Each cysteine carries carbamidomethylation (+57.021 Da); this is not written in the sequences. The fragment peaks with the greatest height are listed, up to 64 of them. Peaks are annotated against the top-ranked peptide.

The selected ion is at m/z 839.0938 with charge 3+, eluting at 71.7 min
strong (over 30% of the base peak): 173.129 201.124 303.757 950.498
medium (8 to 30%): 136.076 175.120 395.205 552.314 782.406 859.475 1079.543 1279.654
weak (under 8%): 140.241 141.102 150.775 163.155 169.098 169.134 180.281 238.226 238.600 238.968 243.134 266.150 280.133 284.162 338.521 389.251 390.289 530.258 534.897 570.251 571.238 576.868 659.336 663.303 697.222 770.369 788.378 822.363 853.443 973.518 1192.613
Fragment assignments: 136.076 (Imm-Y) | 141.102 (int(PA-28)) | 169.098 (int(PA)) | 173.129 (a2) | 175.120 (y1) | 201.124 (b2) | 243.134 (int(LE)) | 389.251 (y3) | 552.314 (y4) | 659.336 (b7) | 663.303 (int(PATEYT)) | 770.369 (b8-18) | 782.406 (y6) | 788.378 (b8) | 853.443 (y7) | 950.498 (y8) | 1079.543 (y9) | 1192.613 (y10) | 1279.654 (y11)
Peptide: TVSGNTVEYALTSLEPATEYTLR [very strong]
Elemental formula: C110H175N27O40
Explained intensity: 70%
Bond coverage: 12 of 22
Source protein: Tenascin (TNC, A0A3Q2HD92)
Species: Equus caballus
Order taken from the database: T1-V2, S3-V7, Y9-T12, T18-E19, T21-L22

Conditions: The sample derives from Equus caballus. Peptides were generated by digestion with trypsin. Instrument used: Q Exactive HF.